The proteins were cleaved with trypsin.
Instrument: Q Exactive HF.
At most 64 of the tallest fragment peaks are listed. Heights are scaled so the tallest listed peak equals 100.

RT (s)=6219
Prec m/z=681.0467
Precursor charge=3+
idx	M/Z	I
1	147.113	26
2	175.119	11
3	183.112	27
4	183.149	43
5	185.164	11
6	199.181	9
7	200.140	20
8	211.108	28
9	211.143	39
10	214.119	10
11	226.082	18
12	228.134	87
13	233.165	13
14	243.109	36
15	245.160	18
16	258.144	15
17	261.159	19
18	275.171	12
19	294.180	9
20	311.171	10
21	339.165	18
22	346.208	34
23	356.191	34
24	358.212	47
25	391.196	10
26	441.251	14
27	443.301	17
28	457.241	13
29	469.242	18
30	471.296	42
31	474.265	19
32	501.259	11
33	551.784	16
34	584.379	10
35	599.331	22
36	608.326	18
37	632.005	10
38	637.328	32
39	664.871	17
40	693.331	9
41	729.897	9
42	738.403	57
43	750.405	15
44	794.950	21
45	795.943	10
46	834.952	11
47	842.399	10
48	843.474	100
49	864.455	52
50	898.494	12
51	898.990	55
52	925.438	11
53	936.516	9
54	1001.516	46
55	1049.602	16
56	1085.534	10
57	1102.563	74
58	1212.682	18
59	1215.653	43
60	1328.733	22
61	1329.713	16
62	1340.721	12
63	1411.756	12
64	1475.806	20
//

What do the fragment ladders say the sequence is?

The precursor ion (m/z 681.0467, charge 3+) has a neutral mass of 2040.118 Da.

y ions: C-terminus first, starting mass water plus a proton (19.018):
y1 147.113: +128.095 = K
y2 275.171: +128.058 = Q
y3 346.208: +71.037 = A
y4 474.265: +128.057 = Q
y5 637.328: +163.063 = Y
y6 750.405: +113.077 = L/I
y7 864.455: +114.050 = N
y8 1001.516: +137.061 = H
y9 1102.563: +101.047 = T
y10 1215.653: +113.090 = L/I
y11 1328.733: +113.080 = L/I
y12 1475.806: +147.073 = F
From the final y ion to the full peptide (MH+): 565.32 = unidentified residues

For the b series, read from the N-terminus and start from a proton (1.007):
b2 228.134: +227.127 = a gap that may be A + R, or L/I + N, or Q + V (this step gives no order)
b3 356.191: +128.057 = Q

Given the precursor mass, the b ion at 356.191 and the y ion at 1475.806 break bonds that are 210.14 apart: a gap that may be L/I + P (this step gives no order)

What the steps support is <227.127>Q<210.14>FLLTHNLYQAQK; they leave the rest open. Each L may be isoleucine.

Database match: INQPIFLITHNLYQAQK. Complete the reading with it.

The gap of 227.127 is IN, calculated 227.127.
The gap of 210.14 is PI, calculated 210.137.
Calculated mass 2040.116 Da; observed 2040.118 Da.

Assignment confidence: 0.99
Peak annotations:
y14++: 843.474
b2: 228.134
y9: 1102.563
y12++: 738.403
y15-NH3++: 898.990
y7: 864.455
int(PIF): 358.212
y8: 1001.516
int(PI-CO): 183.149
y10: 1215.653
int(PIFL): 471.296
int(PI): 211.143
int(NQ): 243.109
b3: 356.191
y3: 346.208
y5: 637.328
b2-NH3: 211.108
y1: 147.113
y11: 1328.733
y13++: 794.950
y12: 1475.806
a2: 200.140
int(IF): 261.159
y4: 474.265
b3-NH3: 339.165
y10++: 608.326
y11++: 664.871
y9++: 551.784
y6: 750.405
y2-NH3: 258.144
int(IF-CO): 233.165
y4-NH3: 457.241
y15-H2O++: 898.494
y2: 275.171
y8++: 501.259
y14-NH3++: 834.952
y9-NH3: 1085.534
int(PIFLI): 584.379
int(NLY): 391.196
y12-NH3++: 729.897